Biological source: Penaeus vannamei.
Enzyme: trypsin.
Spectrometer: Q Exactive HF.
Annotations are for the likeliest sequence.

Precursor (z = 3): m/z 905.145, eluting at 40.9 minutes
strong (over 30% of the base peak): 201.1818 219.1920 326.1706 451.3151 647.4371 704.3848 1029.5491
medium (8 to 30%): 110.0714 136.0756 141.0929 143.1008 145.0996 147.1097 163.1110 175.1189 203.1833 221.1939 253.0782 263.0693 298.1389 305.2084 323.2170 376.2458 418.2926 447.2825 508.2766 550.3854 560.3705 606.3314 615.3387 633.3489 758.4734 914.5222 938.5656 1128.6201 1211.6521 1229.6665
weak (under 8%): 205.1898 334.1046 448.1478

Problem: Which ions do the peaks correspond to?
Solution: 136.08 imm Y | 263.07 internal M[+15.9949]D | 298.14 internal EAP | 326.17 internal PLD | 334.10 internal M[+15.9949]DA | 376.25 b1 | 447.28 b2 | 448.15 internal M[+15.9949]DAN | 451.32 y1 | 550.39 y2 | 615.34 b4-18 | 633.35 b4 | 647.44 y3 | 704.38 b5 | 758.47 y4-17 | 914.52 b7 | 938.57 y5 | 1029.55 b8 | 1128.62 b9 | 1211.65 b10-18 | 1229.67 b10

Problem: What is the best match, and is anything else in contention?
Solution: {"[+304.2054]-AAGEAPLDVTVM[+15.9949]DANYQPVK[+304.2054]": "99%"}

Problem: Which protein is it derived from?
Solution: Putative filamin-A isoform X3 (C7M84_021887, A0A423U897), residues 552 to 571.

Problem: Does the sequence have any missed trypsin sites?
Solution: It has none.